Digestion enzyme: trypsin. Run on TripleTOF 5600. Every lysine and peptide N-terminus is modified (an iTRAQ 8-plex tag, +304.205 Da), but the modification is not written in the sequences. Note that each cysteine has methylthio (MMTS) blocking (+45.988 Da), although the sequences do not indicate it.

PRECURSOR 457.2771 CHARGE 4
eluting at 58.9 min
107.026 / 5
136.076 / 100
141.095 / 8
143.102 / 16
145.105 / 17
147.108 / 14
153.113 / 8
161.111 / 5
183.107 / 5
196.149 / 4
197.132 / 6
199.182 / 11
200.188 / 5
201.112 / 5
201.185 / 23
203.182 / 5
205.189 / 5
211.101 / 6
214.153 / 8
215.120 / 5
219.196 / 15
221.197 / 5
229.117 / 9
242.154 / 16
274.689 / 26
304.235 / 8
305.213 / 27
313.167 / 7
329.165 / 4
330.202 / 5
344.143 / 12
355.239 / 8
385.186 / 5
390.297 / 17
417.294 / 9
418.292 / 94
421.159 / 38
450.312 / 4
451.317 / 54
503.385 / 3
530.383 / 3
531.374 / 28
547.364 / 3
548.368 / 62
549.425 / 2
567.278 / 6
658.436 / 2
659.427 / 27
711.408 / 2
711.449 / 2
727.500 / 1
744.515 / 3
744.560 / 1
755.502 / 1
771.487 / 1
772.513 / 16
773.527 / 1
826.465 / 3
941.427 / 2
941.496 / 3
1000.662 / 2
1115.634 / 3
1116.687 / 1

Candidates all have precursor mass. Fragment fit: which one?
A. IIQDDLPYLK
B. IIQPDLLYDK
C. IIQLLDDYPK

It is C, IIQLLDDYPK. Matched b and y ions by option: 4 for A, 4 for B and 9 for C.

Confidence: 0.99
Assigned peaks: 136.076 -> imm. Y, 229.117 -> int LD, 274.689 -> y2^2, 305.213 -> tag ion, 344.143 -> int LDD, 390.297 -> a1, 418.292 -> b1, 451.317 -> y1, 503.385 -> a2, 531.374 -> b2, 548.368 -> y2, 659.427 -> b3, 755.502 -> b4-NH3, 772.513 -> b4, 826.465 -> y4, 941.496 -> y5, 1115.634 -> b7